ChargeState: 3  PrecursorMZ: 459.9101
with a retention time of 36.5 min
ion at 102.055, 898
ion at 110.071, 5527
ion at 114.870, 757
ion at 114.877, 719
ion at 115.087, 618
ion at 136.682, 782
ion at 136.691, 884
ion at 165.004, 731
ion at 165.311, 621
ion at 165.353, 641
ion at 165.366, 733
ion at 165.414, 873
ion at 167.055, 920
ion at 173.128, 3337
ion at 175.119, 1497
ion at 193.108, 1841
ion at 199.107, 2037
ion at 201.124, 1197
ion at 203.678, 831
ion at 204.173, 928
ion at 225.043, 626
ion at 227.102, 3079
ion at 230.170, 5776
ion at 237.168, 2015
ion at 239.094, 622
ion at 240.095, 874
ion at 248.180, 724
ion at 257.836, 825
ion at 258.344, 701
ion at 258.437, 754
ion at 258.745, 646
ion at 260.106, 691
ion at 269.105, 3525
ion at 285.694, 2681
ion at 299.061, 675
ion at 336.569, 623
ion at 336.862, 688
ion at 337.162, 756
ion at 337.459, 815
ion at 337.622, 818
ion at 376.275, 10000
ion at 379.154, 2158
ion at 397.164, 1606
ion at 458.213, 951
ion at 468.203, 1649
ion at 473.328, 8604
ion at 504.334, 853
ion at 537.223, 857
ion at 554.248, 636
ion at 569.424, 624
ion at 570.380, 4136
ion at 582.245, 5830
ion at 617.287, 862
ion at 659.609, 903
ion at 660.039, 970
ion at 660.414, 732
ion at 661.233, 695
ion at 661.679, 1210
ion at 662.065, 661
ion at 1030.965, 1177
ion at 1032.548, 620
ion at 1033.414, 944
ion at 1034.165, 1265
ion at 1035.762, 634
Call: HMQANPEPPK[+229.1629]
Certainty: very strong
Alternative assignments: none
Modified residues: a TMT 6/10/11-plex tag on K10
Backbone bonds with an ion: 7 of 9
Protein match: Ras suppressor protein 1 (Rsu1, Q01730)
Location: 249-258
Species: Mus musculus
Measured neutral mass: 1376.708 Da
Fragment ions: {"y1 +K[+229.1629]": 376.28, "y2 +P": 473.33, "y2²⁺": 237.17, "y3 +P": 570.38, "y3²⁺": 285.69, "b2 +HM": 269.11, "b3 +Q": 397.16, "b4 +A": 468.20, "b5 +N": 582.25, "b3-H2O": 379.15, "a5": 554.25, "internal PE-CO": 199.11, "internal PE": 227.10, "internal MQ": 260.11, "imm. E": 102.06, "imm. H": 110.07, "whole tag": 230.17}

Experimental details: The biological material was derived from Mus musculus. Recorded for this sample: material: primary lung fibroblasts; tmt channels: control, hypoosmotic, hyperosmotic, low temperature, high temperature (duplicates) mixed in one run. The protein sample was treated with trypsin for digestion. Instrument: Q Exactive, HCD.